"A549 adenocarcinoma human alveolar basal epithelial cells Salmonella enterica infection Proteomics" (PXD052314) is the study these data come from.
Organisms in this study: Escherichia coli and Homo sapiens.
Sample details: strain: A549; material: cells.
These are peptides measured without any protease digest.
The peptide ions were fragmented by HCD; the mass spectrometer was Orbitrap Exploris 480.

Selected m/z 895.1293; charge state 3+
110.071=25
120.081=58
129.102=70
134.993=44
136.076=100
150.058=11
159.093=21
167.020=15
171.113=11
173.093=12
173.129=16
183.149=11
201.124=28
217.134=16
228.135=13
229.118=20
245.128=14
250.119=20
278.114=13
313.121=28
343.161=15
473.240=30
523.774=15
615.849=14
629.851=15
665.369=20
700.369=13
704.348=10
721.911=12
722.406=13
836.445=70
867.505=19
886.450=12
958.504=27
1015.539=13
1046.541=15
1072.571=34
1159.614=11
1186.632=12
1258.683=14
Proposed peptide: RAAFNSGKVDIVAINDPFIDLNYM (prob. 0.90)
Chemical formula: C121H187N31O36S
Explained intensity: 70%
Bond coverage: 11 of 23
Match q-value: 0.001
Taxon: Homo sapiens
Neutral mass: 2682.366 Da
Stretches of unproven order: R1-G7, K8-D10, N15-D16, P17-F18, I19-D20, L21-N22
Matched peaks: [(150.058, "y_1"), (313.121, "y_2"), (704.348, "b_7"), (1046.541, "b_10"), (523.774, "b_10 2+"), (1159.614, "b_11"), (1258.683, "b_12"), (629.851, "b_12 2+"), (665.369, "b_13 2+"), (721.911, "b_14 2+"), (836.445, "b_16 2+"), (958.504, "b_18 2+"), (1072.571, "b_20 2+"), (171.113, "int. VA"), (201.124, "int. DI-CO"), (217.134, "int. PF-CO"), (228.135, "int. IN"), (229.118, "int. DI"), (245.128, "int. PF"), (250.119, "int. NY-CO"), (278.114, "int. NY"), (343.161, "int. IND"), (473.240, "int. DPFI"), (700.369, "int. PFIDLN"), (120.081, "imm(F)"), (136.076, "imm(Y)"), (722.406, "b_14 2+ M+1")]